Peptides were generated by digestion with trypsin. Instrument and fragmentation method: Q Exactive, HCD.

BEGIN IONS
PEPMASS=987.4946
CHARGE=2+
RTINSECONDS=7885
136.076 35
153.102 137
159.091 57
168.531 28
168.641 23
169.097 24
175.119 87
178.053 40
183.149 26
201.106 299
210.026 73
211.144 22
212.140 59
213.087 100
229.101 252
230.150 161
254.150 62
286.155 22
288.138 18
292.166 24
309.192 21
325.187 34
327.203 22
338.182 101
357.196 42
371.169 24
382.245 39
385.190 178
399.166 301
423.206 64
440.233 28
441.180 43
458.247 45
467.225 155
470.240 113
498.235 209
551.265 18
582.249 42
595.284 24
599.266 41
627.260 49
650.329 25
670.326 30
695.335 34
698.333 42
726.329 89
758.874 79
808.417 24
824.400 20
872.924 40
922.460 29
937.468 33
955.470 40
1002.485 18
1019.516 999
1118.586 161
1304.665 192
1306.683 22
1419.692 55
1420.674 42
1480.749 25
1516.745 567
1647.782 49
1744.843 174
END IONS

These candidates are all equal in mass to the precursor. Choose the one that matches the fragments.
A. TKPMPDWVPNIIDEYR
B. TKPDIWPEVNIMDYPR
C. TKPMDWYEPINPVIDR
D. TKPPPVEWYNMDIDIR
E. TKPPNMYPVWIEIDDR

Chosen: A (TKPMPDWVPNIIDEYR). b and y ions matched to peaks: 22 for A, 8 for B, 10 for C, 7 for D and 7 for E.

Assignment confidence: 99%
Assignments:
1019.516,y8
1516.745,y12
399.166,int. PDW
201.106,int. PM-CO
229.101,int. PM
498.235,int. PDWV
1304.665,y10
1744.843,y14
230.150,b2
1118.586,y9
467.225,y3
338.182,y2
213.087,int. PD
726.329,int. PMPDWV
175.119,y1
758.874,y12^2
212.140,b2-H2O
159.091,imm(W)
1419.692,y11
1647.782,y13
627.260,int. PMPDW
458.247,b4
441.180,int. PMPD
357.196,int. KPM
582.249,y4
872.924,y14^2
955.470,b8
136.076,imm(Y)
695.335,y5
325.187,int. PNI
937.468,b8-H2O
670.326,b6
922.460,y7
440.233,b4-H2O
808.417,y6
595.284,int. PDWVP
327.203,b3
286.155,int. WV
309.192,b3-H2O
824.400,y13^2
1002.485,y8-NH3